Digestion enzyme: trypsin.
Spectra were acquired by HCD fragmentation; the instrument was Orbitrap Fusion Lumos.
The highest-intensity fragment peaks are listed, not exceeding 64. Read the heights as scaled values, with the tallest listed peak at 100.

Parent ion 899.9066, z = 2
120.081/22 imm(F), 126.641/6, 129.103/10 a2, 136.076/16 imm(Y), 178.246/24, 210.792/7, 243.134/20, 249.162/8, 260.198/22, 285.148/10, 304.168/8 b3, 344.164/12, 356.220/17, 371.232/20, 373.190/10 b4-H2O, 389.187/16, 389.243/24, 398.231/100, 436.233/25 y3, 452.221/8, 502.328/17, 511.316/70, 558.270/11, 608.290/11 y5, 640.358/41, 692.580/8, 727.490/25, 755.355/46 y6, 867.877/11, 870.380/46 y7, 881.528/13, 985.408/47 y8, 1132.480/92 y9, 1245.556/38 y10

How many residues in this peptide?
It has 15 residues.

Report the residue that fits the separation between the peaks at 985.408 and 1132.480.
With a residue mass of 147.068, phenylalanine (F) matches the gap of 147.072.

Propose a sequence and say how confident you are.
GVFSYIFN(+0.98)DFGDNFR - firm